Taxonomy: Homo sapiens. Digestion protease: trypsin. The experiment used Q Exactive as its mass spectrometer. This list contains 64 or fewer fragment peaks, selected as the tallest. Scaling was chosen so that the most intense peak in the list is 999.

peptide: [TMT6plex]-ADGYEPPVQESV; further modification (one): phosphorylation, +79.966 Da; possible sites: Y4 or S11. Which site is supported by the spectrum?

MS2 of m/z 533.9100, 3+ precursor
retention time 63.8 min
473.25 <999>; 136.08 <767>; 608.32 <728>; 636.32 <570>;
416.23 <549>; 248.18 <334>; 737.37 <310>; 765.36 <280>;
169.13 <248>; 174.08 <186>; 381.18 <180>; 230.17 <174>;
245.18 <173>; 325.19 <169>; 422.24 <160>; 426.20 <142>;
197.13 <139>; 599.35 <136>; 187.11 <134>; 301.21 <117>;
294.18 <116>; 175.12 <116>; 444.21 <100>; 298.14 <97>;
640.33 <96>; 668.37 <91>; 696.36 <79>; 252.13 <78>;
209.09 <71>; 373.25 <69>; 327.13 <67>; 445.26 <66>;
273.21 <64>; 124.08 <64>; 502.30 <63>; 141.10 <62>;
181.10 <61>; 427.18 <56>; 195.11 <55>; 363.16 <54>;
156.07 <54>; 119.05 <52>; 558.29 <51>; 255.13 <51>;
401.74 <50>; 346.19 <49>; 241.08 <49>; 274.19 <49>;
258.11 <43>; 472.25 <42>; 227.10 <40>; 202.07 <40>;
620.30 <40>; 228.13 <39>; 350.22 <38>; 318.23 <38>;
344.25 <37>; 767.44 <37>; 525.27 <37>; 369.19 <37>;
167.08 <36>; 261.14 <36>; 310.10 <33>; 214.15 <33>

S11 fits b4 at 636.32 and b5 at 765.36; the alternative, Y4, fails to. Assigned site S11: [TMT6plex]-ADGYEPPVQES[Phospho]V.

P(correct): 99%
Interpreted peaks:
| m/z | ion |
|---|---|
| 136.08 | imm. Y |
| 169.13 | internal PV-28 |
| 187.11 | y2-98 |
| 195.11 | internal PP |
| 197.13 | internal PV |
| 209.09 | internal EP-18 |
| 227.10 | internal EP |
| 228.13 | internal VQ |
| 230.17 | whole tag |
| 258.11 | internal QE |
| 273.21 | a1 |
| 294.18 | internal PPV |
| 301.21 | b1 |
| 325.19 | internal PVQ |
| 416.23 | b2 |
| 422.24 | internal PPVQ |
| 444.21 | y4-98 |
| 445.26 | a3 |
| 473.25 | b3 |
| 608.32 | a4 |
| 636.32 | b4 |
| 640.33 | y6-98 |
| 765.36 | b5 |